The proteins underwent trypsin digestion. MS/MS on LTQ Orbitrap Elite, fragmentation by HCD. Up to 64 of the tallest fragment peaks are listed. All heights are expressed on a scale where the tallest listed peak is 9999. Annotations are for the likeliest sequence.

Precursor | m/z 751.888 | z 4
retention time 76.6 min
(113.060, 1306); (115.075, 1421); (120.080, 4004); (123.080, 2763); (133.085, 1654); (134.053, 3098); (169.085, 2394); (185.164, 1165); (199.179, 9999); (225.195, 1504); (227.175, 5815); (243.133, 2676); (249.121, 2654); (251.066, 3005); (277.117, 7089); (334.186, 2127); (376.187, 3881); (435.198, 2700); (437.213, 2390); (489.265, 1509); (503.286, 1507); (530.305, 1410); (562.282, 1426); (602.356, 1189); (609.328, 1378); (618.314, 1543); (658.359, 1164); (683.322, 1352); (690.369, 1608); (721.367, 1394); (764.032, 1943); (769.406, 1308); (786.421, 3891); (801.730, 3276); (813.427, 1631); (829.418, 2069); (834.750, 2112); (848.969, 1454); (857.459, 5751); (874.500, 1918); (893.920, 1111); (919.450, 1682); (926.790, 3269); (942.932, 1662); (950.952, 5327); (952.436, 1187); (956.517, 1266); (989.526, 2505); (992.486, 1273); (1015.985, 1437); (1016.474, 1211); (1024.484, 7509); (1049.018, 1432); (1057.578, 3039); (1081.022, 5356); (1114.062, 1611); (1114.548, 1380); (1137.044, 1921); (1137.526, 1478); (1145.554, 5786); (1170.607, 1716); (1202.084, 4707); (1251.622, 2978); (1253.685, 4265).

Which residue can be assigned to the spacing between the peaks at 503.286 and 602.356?
Taking the difference yields 99.070, in agreement with valine (V), residue mass 99.068.

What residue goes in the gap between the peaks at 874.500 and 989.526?
Difference 115.026, in line with aspartate (D) (residue mass 115.027).

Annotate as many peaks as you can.
562.282 y5, 690.369 y6 +K, 874.500 y8 +AI, 989.526 y9 +D, 829.418 y14^2, 893.920 y15^2 +E, 950.952 y16^2 +N, 1024.484 y17^2 +F, 683.322 y17^3, 1081.022 y18^2 +I, 1145.554 y19^2 +E, 764.032 y19^3, 1202.084 y20^2 +L, 801.730 y20^3, 1251.622 y21^2 +V, 834.750 y21^3, 926.790 y23^3 +FE, 227.175 b2 +LL, 503.286 b4 +FE, 602.356 b5 +V, 786.421 y7-17, 857.459 y8-17, 992.486 y17-64^2, 1015.985 y17-17^2, 1137.044 y19-17^2, 199.179 a2, 243.133 int(LE), 249.121 int(FE-28), 277.117 int(FE), 376.187 int(FEV), 120.080 immonium F

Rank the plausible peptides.
LLFEVLEIFNETEM(ox)KYDAIKEQTGK (confidence 99%)

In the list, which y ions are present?
y5, y6, y8, y9, y14, y15, y16, y17, y18, y19, y20, y21 and y23.